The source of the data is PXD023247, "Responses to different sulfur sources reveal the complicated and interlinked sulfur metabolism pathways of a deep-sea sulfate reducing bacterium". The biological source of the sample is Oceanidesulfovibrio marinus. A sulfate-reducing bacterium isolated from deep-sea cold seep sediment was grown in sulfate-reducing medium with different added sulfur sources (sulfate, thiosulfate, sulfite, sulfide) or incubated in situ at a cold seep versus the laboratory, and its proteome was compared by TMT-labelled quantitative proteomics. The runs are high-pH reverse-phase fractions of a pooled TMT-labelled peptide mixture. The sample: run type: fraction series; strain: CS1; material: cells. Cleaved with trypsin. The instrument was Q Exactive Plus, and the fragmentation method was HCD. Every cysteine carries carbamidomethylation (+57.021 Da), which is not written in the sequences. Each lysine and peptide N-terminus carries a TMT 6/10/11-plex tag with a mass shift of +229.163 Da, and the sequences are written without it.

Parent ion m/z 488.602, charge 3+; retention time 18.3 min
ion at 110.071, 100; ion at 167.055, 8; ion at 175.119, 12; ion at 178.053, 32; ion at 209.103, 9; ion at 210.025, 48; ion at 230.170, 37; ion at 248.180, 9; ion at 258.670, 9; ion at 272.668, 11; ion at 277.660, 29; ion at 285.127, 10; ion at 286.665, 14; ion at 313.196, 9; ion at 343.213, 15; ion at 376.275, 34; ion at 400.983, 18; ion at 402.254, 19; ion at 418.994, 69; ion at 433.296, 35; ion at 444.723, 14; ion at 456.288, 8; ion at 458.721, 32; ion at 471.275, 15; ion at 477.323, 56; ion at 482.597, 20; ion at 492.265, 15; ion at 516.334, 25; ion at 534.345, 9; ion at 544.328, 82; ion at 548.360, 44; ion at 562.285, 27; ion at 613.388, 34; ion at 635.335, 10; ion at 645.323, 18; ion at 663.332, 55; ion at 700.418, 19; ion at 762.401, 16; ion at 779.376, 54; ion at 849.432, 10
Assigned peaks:
immonium H 110.071
tag ion 230.170
y4++ 343.213
y1 376.275
b6++ 458.721
y2 477.323
precursor-H2O+++ 482.597
b2 492.265
y3 548.360
b5 779.376
Top hit: FDTADHATK (0.99)
Mods: only the fixed ones
Formula: C59[13C]8H104N14[15N]2O20
Monoisotopic mass: 1462.7822 Da
Bonds covered: 5 of 8
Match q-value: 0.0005
Protein match: 3-oxoacyl-[acyl-carrier-protein] synthase 2 (fabF, A0ABX6NFX6)
Measured neutral mass: 1462.784 Da
Order taken from the database: F1-D2, T3-D5